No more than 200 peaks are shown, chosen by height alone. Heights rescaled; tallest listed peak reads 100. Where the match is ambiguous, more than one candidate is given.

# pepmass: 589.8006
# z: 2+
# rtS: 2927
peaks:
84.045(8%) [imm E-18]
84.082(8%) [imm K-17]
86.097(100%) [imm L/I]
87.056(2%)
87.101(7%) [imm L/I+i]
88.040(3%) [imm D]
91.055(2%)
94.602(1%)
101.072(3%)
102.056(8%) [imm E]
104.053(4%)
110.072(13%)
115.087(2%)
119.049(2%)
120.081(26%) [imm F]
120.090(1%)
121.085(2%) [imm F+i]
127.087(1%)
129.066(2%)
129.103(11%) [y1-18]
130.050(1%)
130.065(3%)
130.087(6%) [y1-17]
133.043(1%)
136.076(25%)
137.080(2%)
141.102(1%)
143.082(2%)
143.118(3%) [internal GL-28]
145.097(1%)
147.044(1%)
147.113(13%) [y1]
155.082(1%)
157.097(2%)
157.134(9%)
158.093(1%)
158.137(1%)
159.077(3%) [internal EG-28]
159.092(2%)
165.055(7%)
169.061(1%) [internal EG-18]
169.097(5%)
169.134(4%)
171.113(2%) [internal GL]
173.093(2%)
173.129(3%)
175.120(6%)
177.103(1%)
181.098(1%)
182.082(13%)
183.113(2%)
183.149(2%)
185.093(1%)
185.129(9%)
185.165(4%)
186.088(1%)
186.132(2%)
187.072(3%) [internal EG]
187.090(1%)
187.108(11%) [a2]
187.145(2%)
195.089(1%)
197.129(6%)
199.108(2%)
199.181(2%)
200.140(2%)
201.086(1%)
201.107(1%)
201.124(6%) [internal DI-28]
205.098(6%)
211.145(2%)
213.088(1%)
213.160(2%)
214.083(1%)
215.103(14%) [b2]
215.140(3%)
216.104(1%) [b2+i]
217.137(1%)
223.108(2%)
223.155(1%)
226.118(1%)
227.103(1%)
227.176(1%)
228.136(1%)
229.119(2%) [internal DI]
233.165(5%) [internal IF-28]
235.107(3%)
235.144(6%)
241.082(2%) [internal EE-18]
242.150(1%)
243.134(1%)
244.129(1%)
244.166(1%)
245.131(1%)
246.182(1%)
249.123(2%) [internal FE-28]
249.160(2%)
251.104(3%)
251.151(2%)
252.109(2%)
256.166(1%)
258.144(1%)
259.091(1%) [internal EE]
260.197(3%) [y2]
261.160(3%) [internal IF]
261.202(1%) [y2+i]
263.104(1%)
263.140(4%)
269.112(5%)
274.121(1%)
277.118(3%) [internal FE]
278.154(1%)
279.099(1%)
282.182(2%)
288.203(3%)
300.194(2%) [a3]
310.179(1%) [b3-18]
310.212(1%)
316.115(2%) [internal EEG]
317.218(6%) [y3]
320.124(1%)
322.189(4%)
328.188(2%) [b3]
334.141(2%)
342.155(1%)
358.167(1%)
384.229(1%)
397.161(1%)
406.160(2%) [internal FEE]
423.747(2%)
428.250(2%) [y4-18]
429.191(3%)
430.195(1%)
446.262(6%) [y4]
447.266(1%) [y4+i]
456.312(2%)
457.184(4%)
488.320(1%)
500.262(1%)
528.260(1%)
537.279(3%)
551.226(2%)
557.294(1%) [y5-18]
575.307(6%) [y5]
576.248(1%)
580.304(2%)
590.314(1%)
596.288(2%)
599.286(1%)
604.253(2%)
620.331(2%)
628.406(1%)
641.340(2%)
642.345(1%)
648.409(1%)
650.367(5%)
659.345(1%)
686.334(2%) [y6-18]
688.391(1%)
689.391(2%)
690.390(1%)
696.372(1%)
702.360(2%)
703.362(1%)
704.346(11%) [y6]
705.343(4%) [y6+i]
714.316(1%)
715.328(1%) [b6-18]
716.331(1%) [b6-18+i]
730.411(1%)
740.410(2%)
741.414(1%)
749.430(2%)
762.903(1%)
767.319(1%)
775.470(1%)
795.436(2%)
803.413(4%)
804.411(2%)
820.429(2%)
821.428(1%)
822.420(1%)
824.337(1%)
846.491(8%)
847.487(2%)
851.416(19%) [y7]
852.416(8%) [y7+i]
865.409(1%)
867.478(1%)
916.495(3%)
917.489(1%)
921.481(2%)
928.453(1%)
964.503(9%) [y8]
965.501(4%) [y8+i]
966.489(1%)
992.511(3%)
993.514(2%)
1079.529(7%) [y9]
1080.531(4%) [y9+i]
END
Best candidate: VDIFEEEGLK
How sure: secure
Mods: none
Elemental formula: C53H83N11O19
Calculated monoisotopic mass: 1177.5867 Da
Matched intensity: 51%
Measured neutral mass: 1177.587 Da
Order not fixed by the main ion series: none

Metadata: Proteins were subjected to digestion with trypsin. Which fragmentation method? HCD.